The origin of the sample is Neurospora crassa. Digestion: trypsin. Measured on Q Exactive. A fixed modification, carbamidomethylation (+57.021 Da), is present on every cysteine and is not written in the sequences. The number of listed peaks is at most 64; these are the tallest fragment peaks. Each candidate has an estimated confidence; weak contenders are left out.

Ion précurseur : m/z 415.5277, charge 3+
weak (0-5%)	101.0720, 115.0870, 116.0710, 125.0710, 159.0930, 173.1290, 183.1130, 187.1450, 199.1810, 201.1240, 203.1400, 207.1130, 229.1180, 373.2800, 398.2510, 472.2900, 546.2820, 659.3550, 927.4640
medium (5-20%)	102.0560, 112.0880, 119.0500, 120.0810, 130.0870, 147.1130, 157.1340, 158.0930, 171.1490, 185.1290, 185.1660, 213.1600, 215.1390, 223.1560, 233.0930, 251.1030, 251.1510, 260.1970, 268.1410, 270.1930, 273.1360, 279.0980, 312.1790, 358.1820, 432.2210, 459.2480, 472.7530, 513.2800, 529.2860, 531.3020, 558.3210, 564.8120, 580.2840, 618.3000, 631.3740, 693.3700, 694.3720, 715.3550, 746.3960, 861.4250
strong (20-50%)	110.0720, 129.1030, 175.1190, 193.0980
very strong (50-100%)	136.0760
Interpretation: GYYDSTVFHR (99%)
Mods: none
Molecular formula: C57H77N15O17
Calculated monoisotopic mass: 1243.5622 Da
Species: Neurospora crassa
Observed mass: 1243.561 Da
Explained peaks:
| m/z | ion |
|---|---|
| 175.1190 | y1 |
| 312.1790 | y2 |
| 459.2480 | y3 |
| 558.3210 | y4 |
| 746.3960 | y6 |
| 861.4250 | y7 |
| 158.0930 | y1-NH3 |
| 193.0980 | a2 |
| 173.1290 | internal TV-CO |
| 183.1130 | internal TV-H2O |
| 201.1240 | internal TV |
| 251.1030 | internal YD-CO |
| 279.0980 | internal YD |
| 110.0720 | immonium H |
| 112.0880 | immonium R-NH3 |
| 120.0810 | immonium F |
| 136.0760 | immonium Y |